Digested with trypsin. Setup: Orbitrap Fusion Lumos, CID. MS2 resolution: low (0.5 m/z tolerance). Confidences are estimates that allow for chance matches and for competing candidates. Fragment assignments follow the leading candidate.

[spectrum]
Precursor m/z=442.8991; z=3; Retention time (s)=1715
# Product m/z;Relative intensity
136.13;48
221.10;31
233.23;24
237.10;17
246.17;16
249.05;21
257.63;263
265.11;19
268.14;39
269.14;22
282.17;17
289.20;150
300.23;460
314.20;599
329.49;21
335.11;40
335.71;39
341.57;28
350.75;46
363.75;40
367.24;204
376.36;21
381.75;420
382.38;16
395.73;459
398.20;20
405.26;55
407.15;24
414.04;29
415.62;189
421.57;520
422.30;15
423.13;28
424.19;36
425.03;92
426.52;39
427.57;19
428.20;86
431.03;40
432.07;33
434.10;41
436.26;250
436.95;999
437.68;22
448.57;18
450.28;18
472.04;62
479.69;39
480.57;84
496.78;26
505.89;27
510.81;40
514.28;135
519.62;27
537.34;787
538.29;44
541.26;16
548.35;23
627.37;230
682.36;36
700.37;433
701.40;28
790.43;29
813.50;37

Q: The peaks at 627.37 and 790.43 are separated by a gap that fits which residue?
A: The distance between the peaks is 163.06, which fits the residue mass of tyrosine (Y), 163.06.

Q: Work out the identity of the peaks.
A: 289.20 -> y3 +GGR | 436.26 -> y4 +F | 537.34 -> y5 +T | 700.37 -> y6 +Y | 350.75 -> y6 2+ | 813.50 -> y7 +I | 480.57 -> y8 2+ +M(+15.99) | 367.24 -> b1 +(+229.16)-H | 514.28 -> b2 +M(+15.99) | 257.63 -> b2 2+ | 627.37 -> b3 +I | 314.20 -> b3 2+ | 790.43 -> b4 +Y | 395.73 -> b4 2+ | 548.35 -> b7 2+ +TFG | 682.36 -> y6-H2O | 436.95 -> precursor-H2O 3+ | 136.13 -> imm. Y | 538.29 -> y5 isotope | 701.40 -> y6 isotope

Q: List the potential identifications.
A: (+229.16)-HM(+15.99)IYTFGGR, 0.99

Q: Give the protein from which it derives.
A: Muskelin (MKLN1, Q9UL63), residues 399 to 407.